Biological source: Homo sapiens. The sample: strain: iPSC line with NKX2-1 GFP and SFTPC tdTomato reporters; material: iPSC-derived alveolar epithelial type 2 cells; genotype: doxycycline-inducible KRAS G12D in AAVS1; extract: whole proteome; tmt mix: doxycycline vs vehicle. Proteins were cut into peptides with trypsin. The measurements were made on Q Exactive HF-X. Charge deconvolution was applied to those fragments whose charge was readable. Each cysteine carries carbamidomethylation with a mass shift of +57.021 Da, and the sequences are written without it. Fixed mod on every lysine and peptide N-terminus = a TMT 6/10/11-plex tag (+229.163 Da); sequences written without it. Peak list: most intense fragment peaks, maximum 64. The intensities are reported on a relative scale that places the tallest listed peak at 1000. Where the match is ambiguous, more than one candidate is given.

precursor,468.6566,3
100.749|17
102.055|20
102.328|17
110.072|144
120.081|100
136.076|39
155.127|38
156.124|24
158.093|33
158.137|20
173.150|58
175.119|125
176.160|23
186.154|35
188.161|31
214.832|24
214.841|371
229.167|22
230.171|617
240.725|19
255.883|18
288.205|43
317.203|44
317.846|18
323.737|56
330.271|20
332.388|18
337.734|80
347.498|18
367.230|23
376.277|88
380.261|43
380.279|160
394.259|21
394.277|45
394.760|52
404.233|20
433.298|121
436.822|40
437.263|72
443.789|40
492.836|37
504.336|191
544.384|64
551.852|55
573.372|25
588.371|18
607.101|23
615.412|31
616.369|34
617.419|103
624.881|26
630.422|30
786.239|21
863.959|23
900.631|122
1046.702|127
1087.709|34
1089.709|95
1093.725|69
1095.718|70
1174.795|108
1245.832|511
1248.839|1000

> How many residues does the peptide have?
Residues: 7.

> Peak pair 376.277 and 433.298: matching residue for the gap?
Gap of 57.021 observed, consistent with residue mass 57.021 for glycine (G).

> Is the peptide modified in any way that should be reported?
No.

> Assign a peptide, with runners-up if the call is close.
{"SKLIAGK": "99%"}

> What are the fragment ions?
376.277	y1 +K
433.298	y2 +G
504.336	y3 +A
617.419	y4 +I
544.384	y6++ +KL
317.203	b1 +S
337.734	b2++ +K
394.277	b3++ +L
900.631	b4 +I
230.171	tag ion

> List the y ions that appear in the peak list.
y1, y2, y3, y4 and y6.